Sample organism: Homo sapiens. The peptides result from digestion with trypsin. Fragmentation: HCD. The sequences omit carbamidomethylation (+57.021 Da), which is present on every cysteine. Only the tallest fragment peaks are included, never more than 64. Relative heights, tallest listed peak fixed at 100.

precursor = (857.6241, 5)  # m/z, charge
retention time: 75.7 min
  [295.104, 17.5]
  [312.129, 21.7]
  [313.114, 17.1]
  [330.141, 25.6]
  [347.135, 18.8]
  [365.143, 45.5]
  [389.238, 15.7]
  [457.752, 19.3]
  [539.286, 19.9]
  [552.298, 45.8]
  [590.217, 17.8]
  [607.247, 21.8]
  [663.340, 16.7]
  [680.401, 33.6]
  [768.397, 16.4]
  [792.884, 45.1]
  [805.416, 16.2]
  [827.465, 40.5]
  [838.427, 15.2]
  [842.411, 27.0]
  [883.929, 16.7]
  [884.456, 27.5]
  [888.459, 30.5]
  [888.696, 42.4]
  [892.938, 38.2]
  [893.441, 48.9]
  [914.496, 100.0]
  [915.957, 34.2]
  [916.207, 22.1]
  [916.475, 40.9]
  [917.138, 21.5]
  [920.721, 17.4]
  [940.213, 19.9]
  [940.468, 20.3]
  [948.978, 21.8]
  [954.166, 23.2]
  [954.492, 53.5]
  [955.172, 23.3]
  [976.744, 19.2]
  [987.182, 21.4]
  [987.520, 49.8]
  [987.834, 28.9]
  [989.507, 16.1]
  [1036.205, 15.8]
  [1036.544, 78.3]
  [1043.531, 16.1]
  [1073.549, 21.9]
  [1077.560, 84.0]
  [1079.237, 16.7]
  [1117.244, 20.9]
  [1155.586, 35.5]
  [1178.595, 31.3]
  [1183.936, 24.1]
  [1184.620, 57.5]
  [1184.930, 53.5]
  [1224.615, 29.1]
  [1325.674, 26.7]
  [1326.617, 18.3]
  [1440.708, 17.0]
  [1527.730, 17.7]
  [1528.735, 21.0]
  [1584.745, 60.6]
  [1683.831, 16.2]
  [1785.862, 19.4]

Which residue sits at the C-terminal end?
Lysine, written K.

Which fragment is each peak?
y3 = 389.238; y4 = 552.298; y5 = 680.401; y6 = 827.465; y7 = 914.496; y7++ = 457.752; y8 = 1077.560; y8++ = 539.286; y9 = 1224.615; y10 = 1325.674; y10++ = 663.340; y11 = 1440.708; y12 = 1527.730; y13 = 1584.745; y13++ = 792.884; y14 = 1683.831; y14++ = 842.411; y15++ = 892.938; y23+++ = 916.475; y24+++ = 954.166; y25+++ = 987.182; y26+++ = 1036.205; y30+++ = 1183.936; b3 = 365.143; b5 = 607.247; y15-H2O++ = 883.929; b3-H2O = 347.135; b5-NH3 = 590.217; NSQ-H2O internal = 312.129; NSQ internal = 330.141; y15++ M+1 = 893.441; y25+++ M+1 = 987.520; y12 M+1 = 1528.735

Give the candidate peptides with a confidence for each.
YNSQNQSNNQFVLYRITEATKTVGSDTFYSFKYEIK
Estimated probability: 0.99